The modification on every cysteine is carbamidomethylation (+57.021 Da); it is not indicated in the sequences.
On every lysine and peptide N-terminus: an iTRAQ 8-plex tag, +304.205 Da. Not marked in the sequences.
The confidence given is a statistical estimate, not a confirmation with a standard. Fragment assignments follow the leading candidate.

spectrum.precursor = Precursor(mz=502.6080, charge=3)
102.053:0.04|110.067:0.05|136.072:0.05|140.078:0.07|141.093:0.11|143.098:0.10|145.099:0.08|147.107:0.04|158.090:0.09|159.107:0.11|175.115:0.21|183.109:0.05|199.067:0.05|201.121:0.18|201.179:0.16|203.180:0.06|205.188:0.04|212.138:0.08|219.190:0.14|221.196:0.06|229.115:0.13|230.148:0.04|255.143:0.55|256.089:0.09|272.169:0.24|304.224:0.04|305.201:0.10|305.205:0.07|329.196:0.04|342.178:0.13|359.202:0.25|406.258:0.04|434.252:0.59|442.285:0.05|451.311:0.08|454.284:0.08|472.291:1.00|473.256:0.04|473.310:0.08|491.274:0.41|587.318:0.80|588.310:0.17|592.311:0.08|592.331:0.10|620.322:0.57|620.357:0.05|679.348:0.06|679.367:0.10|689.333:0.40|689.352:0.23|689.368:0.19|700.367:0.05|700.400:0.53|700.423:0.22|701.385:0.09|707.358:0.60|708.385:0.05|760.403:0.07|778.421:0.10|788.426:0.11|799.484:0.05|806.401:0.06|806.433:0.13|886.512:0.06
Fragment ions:
m/z 472.291: y4
m/z 587.318: y5
m/z 707.358: b4
m/z 434.252: b1
m/z 620.322: b3
m/z 255.143: y2-NH3
m/z 700.400: y6
m/z 491.274: b2
m/z 689.333: b4-H2O
m/z 359.202: y3
m/z 272.169: y2
m/z 342.178: y3-NH3
m/z 806.433: b5
m/z 592.331: a3
m/z 158.090: y1-NH3
m/z 454.284: y4-H2O
m/z 886.512: y8
m/z 406.258: a1
Plausible peptides:
1. EGESVLDLSPR - 99%
Modified residues: only the fixed ones
Precursor error: -1.2 ppm
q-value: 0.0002

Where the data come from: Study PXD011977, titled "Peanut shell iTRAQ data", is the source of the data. In terms of species, the sample is from Arachis hypogaea. Experimental condition: run type: fraction series; material: shell; extract: high-pH reversed-phase peptide fraction; itraq channels: mixed treatment conditions. Digestion: trypsin. Analysis was carried out on TripleTOF 5600.